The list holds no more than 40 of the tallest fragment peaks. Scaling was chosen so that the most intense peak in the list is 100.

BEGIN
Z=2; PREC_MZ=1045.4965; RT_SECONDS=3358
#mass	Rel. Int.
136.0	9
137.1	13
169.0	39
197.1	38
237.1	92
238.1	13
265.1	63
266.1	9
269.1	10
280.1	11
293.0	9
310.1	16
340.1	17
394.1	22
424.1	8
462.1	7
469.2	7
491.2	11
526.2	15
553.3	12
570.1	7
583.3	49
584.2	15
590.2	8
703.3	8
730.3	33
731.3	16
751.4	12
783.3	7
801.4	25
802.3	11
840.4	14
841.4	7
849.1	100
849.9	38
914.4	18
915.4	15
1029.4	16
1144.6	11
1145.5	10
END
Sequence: TYEPVLNEDDLAFGGEANK[Label:13C(6)15N(2)] (secure)
Modifications: a heavy SILAC label on K19; Chemical formula: C85[13C]6H136N20[15N]2O34; Theoretical neutral mass: 2088.9731 Da; Precursor error: +2.5 ppm; Explained intensity: 70%; Source protein: 26S proteasome regulatory subunit RPN5 (RPN5, Q12250); Residues whose order the peaks leave open: T1-Y2, N7-E8, N18-K19
Ions assigned:
849.1 → y16(2+)
237.1 → a2
265.1 → b2
583.3 → y6
730.3 → y7
801.4 → y8
394.1 → b3
914.4 → y9
340.1 → y3
1029.4 → y10
731.3 → y7+i
584.2 → y6+i
526.2 → y5
137.1 → y1-H2O
491.2 → b4
802.3 → y8+i
1144.6 → y11
269.1 → y2
1145.5 → y11+i
136.0 → Imm-Y
703.3 → b6
590.2 → b5
469.2 → y4
783.3 → y8-H2O

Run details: Species of origin: Saccharomyces cerevisiae. Experimental condition: material: chromatin fraction. The enzyme used for digestion was trypsin. Mass spectrometer: Orbitrap Fusion. Fragmentation method: HCD. Fragment masses are of low resolution, good to about 0.5 m/z.